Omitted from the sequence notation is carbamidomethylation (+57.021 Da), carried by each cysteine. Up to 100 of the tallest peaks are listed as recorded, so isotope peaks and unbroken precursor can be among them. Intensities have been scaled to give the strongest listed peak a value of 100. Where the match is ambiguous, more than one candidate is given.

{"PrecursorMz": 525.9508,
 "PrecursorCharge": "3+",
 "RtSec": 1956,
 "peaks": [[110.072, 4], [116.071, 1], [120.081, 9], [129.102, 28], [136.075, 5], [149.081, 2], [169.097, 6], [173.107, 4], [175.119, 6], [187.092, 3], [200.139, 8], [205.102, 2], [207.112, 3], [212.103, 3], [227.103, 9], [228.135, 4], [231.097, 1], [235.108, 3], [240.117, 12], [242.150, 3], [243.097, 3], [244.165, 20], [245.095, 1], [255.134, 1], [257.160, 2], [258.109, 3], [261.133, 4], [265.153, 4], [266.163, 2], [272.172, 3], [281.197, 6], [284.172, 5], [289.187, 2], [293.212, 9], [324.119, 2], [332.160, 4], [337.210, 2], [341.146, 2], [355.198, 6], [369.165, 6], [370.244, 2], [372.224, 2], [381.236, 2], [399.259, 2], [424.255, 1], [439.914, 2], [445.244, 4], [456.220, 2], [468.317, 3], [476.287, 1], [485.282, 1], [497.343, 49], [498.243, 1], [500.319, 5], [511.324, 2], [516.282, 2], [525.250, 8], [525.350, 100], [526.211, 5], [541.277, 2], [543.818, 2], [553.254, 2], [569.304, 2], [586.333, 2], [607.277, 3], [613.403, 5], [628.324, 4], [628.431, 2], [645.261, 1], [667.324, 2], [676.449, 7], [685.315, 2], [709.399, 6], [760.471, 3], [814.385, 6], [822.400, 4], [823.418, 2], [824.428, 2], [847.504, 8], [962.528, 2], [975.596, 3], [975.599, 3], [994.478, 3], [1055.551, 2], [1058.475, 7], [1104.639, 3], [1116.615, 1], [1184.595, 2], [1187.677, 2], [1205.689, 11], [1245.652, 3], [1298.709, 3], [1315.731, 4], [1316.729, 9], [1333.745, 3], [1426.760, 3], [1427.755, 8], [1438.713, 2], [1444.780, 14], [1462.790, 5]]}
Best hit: [Acetyl]-AEQTEKSFLKQPK, 99%
Monoisotopic mass: 1574.8304 Da | Precursor mass error: +0.1 ppm | Share of listed intensity explained: 28% | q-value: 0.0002 | Residues the ladder does not order: P12-K13
Peak annotations: y2 (244.17); y3 (372.22); y4 (500.32); y5 (613.40); y6 (760.47); y7 (847.50); y7^2 (424.26); y8 (975.60); y9 (1104.64); y10 (1205.69); y11 (1333.75); y12 (1462.79); b2 (243.10); y1-H2O (129.10); y3-NH3 (355.20); y4-NH3^2 (242.15); y9-H2O^2 (543.82); y10-H2O (1187.68); y11-H2O (1315.73); y11-NH3 (1316.73); y12-H2O (1444.78); int LKQ (370.24); int KSFL (476.29); imm. F (120.08)
Likely also present: APAYLPM[Oxidation]GEACIHK (3+, m/z 525.25): b2 (169.10); y2 (284.17); b5 (516.28); y5 (628.32); y7 (814.39); y9 (1058.48)

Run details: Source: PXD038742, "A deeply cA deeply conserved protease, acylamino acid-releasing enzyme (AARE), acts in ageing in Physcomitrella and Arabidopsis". The study examines the role of acylamino acid-releasing enzymes (AARE), proteases acting on oxidized proteins, in plant ageing in the moss Physcomitrella and in Arabidopsis. Proteomics here covers immunoprecipitations of Citrine-tagged PpAARE isoforms from Physcomitrella protonema to identify the tagged protein and its interaction partners, including other AARE isoforms. The sample: organism: Physcomitrella patens. The proteins were cleaved with trypsin. MS instrument: Q Exactive.